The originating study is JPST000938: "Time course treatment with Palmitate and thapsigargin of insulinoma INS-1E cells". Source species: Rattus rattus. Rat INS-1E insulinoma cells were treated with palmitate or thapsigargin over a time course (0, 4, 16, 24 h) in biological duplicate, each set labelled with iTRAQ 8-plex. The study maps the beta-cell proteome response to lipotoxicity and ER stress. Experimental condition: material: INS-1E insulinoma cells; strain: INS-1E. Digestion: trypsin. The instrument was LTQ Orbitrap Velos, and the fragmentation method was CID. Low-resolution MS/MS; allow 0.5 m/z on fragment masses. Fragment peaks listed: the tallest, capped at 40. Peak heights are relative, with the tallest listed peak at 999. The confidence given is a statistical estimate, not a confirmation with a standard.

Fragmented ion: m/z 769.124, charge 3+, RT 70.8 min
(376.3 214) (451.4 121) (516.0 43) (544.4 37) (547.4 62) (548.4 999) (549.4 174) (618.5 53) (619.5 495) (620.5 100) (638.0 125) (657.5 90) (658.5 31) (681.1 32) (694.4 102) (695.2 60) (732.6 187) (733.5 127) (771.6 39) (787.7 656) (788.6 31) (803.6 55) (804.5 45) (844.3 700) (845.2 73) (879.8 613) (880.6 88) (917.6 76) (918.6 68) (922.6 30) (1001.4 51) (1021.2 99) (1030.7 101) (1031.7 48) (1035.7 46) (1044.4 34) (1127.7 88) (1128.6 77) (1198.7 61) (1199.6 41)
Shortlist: {"[iTRAQ8plex]-APAIIFIDELDAIAPK[iTRAQ8plex]": "very high"}
Modified residues: an iTRAQ 8-plex tag on the N-terminus and an iTRAQ 8-plex tag on K16 | Monoisotopic mass: 2304.3554 Da | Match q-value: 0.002 | Cleavage: one end was not made by the enzyme | Order not shown by the fragments: P2-A3, I5-F6, D8-E9
Annotated peaks:
y1 +K[iTRAQ8plex]: 451.4
y2 +P: 548.4
y3 +A: 619.5
y4 +I: 732.6
y5 +A: 803.6
b1 +[iTRAQ8plex]-A: 376.3
b3 +PA: 544.4
b4 +I: 657.5
b6 +IF: 917.6
b7 +I: 1030.7
b9++ +DE: 638.0
b10++ +L: 694.4
b12++ +DA: 787.7
b13++ +I: 844.3
b14++ +A: 879.8
b8-H2O: 1127.7
y2 isotope: 549.4
y3 isotope: 620.5
b4 isotope: 658.5
b8-H2O isotope: 1128.6